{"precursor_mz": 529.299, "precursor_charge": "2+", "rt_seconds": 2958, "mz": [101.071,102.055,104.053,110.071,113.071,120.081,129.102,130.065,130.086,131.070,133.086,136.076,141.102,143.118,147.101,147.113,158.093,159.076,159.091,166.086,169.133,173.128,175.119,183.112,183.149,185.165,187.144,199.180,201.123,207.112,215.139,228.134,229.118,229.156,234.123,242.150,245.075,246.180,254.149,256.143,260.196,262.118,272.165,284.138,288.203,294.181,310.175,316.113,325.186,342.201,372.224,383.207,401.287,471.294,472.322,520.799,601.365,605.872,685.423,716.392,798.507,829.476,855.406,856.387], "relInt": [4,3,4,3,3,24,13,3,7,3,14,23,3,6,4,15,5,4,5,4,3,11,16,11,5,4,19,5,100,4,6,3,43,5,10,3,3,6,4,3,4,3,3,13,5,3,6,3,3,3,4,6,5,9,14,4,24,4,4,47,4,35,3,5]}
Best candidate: DLLDEALLR
Match probability: 99%
Modified residues: none
Calculated mass: 1056.5815 Da
Bond coverage: 7 of 8
Order taken from the database: D1-L2
Peak labels: 175.119 (y1); 288.203 (y2); 401.287 (y3); 472.322 (y4); 601.365 (y5); 716.392 (y6); 829.476 (y7); 229.118 (b2); 342.201 (b3); 158.093 (y1-NH3); 201.123 (a2); 245.075 (internal DE); 316.113 (internal DEA); 102.055 (imm. E)

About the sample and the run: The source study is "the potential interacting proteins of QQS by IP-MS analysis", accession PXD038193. The sample material stems from Arabidopsis thaliana. The sample: material: anthers; time: flower stage 12-15; genotype: QQS overexpression (35S:QQS-GFP); extract: anti-GFP immunoprecipitation. The protease here was trypsin. The spectra come from LTQ, and fragmentation was by HCD.